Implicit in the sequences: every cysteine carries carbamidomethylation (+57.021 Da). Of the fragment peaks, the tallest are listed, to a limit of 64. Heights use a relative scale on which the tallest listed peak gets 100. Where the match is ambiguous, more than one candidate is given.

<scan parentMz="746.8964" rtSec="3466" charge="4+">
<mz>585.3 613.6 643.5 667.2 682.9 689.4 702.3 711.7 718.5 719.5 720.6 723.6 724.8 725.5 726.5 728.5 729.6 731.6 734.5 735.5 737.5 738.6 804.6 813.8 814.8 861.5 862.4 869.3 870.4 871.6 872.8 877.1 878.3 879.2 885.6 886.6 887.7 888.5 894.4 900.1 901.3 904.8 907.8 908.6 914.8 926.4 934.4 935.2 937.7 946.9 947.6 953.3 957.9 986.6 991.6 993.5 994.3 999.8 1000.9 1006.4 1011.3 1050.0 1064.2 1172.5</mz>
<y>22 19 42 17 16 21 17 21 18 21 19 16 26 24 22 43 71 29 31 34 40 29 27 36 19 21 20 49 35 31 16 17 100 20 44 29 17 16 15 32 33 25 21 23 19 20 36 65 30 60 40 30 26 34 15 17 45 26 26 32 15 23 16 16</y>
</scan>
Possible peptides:
#1 MRPEEITEMIEQLRTGAINELRVQK (99%)
Formula: C126H218N38O41S2
Calculated monoisotopic mass: 2983.5583 Da
Precursor error: -0.6 ppm
Explained intensity: 16%
Bond coverage: 5 of 24
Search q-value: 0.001
Species: Bacillus subtilis
Neutral mass: 2983.556 Da
Ions assigned:
mz,ion
643.5,y5 or b5
813.8,y14^2
878.3,y15^2
900.1,y23^3
986.6,b8
993.5,b17^2
999.8,y8

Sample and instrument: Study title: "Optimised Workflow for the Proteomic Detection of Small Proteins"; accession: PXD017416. The sample was obtained from Bacillus subtilis subsp. subtilis str. 168. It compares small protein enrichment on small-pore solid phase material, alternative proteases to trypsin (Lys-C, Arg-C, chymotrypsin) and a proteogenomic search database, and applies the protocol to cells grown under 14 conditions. Sample details: strain: 168 trp+; material: cells (intracellular proteins); extract: Lys-C digest; method: LTQ Orbitrap Elite, CID. Digest: trypsin. Fragmentation was done with CID. Fragment masses are of low resolution, good to about 0.5 m/z.